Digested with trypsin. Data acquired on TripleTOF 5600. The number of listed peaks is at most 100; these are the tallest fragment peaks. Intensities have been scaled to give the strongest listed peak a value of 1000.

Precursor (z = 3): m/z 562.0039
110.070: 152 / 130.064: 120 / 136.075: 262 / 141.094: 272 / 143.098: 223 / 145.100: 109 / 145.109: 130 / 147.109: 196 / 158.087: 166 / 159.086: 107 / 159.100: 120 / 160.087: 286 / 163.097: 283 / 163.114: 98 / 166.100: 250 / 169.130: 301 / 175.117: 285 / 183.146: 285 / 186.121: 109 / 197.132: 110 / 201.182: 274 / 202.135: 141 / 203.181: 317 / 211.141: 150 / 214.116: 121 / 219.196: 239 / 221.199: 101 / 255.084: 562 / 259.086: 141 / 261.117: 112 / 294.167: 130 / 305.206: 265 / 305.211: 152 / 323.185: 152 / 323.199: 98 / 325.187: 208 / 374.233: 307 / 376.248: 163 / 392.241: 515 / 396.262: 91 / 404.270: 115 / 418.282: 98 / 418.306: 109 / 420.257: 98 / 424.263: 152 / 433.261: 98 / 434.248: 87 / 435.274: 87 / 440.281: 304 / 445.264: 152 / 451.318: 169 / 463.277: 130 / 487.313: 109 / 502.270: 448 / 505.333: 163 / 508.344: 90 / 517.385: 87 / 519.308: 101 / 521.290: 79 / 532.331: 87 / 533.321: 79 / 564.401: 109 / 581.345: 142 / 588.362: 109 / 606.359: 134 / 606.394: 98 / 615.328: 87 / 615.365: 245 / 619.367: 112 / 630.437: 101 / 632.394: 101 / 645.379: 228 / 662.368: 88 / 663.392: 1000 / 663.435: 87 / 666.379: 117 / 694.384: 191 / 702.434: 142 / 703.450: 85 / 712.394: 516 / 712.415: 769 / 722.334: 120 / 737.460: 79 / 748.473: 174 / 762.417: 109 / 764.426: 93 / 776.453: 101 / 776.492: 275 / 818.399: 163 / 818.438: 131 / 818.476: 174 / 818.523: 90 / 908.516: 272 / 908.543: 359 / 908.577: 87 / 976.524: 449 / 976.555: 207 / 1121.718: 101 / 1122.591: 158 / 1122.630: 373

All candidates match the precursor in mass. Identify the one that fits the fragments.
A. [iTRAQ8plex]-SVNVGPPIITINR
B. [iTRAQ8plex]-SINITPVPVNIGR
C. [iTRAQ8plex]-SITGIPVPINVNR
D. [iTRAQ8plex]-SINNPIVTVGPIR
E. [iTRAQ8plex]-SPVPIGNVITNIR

C, which is [iTRAQ8plex]-SITGIPVPINVNR.

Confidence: 99%
Fragment ions:
175.117 → y(1)
325.187 → int(PIN)
392.241 → b(1)
487.313 → b(2)-H2O
502.270 → y(4)
505.333 → b(2)
581.345 → y(11)-H2O++
588.362 → b(3)-H2O
615.365 → y(5)
645.379 → b(4)-H2O
663.392 → b(4)
712.415 → y(6)
776.492 → b(5)
908.543 → y(8)